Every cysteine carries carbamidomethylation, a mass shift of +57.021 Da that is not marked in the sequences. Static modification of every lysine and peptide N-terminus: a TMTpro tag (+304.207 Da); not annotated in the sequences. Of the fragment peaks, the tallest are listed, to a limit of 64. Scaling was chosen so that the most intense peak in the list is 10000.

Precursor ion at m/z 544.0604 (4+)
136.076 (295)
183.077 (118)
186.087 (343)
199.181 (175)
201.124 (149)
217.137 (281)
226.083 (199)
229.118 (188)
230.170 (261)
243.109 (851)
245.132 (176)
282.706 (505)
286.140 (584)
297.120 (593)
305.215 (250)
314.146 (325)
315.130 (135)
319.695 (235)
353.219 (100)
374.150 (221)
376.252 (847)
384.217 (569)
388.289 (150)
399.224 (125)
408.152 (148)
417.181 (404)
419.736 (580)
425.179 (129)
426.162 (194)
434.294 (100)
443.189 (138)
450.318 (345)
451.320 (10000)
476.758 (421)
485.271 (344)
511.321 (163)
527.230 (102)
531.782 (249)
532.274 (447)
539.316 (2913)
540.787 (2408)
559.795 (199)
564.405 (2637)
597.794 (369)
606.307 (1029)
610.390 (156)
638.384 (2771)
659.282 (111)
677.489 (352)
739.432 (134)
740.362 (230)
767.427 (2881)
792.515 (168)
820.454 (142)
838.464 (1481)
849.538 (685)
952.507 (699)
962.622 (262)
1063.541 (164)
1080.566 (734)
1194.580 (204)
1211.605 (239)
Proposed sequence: AYVEANQMLGDLIK - 99%
Modified residues: only the fixed ones; Monoisotopic mass: 2172.2110 Da; Explained intensity: 79%; Bonds covered: 13 of 13; Precursor neutral mass: 2172.212 Da
Ions assigned: 451.320 -> y1 | 539.316 -> b2 | 767.427 -> b4 | 638.384 -> b3 | 564.405 -> y2 | 838.464 -> b5 | 243.109 -> internal-NQ | 376.252 -> b1 | 1080.566 -> b7 | 952.507 -> b6 | 849.538 -> y5 | 297.120 -> internal-EAN-H2O | 286.140 -> internal-LGD | 282.706 -> y2²⁺ | 417.181 -> internal-MLGD | 677.489 -> y3 | 186.087 -> internal-AN | 314.146 -> internal-ANQ | 136.076 -> immonium Y | 217.137 -> internal-ML-CO | 962.622 -> y6 | 305.215 -> tag ion | 1211.605 -> b8 | 374.150 -> internal-NQM | 1194.580 -> b8-NH3 | 229.118 -> internal-VE | 245.132 -> internal-ML | 792.515 -> y4 | 1063.541 -> b7-NH3 | 511.321 -> a2 | 610.390 -> a3 | 201.124 -> internal-VE-CO | 820.454 -> b5-H2O | 443.189 -> internal-EANQ | 315.130 -> internal-EAN | 739.432 -> a4 | 399.224 -> internal-LGDL | 434.294 -> y1-NH3

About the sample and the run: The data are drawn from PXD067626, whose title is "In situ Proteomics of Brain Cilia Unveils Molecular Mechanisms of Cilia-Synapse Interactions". The sample was sourced from Mus musculus. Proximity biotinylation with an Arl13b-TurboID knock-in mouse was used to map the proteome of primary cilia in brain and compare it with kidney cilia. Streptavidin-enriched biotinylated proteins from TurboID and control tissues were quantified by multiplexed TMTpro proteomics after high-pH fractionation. Recorded for this sample: extract: streptavidin-enriched biotinylated proteins; fraction: fraction 7. Protease: trypsin. Note that fragmentation was by HCD.